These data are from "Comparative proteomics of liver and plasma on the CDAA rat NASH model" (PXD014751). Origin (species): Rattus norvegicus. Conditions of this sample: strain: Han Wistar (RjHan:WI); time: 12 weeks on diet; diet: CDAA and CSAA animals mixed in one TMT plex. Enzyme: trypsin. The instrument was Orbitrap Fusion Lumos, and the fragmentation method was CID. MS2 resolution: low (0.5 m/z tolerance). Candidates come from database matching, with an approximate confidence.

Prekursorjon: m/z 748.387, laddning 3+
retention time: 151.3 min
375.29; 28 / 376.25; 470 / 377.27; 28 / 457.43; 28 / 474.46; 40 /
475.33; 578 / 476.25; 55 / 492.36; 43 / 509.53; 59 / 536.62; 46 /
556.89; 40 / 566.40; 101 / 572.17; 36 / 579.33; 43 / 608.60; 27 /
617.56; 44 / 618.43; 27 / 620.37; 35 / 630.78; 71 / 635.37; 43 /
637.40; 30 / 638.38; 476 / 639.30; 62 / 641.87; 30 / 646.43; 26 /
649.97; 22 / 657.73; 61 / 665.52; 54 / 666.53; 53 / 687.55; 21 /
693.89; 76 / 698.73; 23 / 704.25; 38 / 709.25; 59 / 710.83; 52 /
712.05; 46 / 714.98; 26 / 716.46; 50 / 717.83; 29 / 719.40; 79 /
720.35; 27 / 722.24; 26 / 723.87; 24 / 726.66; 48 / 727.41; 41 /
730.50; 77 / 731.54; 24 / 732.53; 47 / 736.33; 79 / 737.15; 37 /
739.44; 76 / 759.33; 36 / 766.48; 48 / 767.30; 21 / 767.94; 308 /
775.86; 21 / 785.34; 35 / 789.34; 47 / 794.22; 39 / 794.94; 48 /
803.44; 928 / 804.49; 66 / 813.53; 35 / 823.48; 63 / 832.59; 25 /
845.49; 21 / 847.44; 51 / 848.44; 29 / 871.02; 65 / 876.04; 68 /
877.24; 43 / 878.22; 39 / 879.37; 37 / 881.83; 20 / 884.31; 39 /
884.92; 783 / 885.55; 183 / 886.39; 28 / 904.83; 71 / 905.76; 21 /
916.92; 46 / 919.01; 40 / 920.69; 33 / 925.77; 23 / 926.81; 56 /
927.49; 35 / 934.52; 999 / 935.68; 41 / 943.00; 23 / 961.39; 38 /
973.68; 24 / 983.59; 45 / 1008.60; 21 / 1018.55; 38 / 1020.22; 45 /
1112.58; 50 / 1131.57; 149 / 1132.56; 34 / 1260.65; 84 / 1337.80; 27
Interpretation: (tmt)-EVNFQNGIEC(cam)GGAYVK(tmt) (99%)
Modified residues: a TMT 6/10/11-plex tag on the N-terminus, carbamidomethylation on C10 and a TMT 6/10/11-plex tag on K16 | Elemental formula: C93[13C]8H157N23[15N]2O30S | Share of listed intensity explained: 64% | Cleavages seen: 13 of 15 | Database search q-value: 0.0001 | Observed mass: 2242.139 Da | Peptide ends: one end was not made by the enzyme
Assignments:
y1: 376.25
y1 M+1: 377.27
y2: 475.33
y2 M+1: 476.25
b8 2+: 566.40
y3: 638.38
y3 M+1: 639.30
b4: 719.40
b4 M+1: 720.35
y5: 766.48
y5 M+1: 767.30
b12 2+: 767.94
b13 2+: 803.44
y6: 823.48
b5: 847.44
b5 M+1: 848.44
b14 2+: 884.92
b15 2+: 934.52
y15 2+: 943.00
b6: 961.39
y7: 983.59
b7: 1018.55
y8: 1112.58
b8: 1131.57
b8 M+1: 1132.56
b9: 1260.65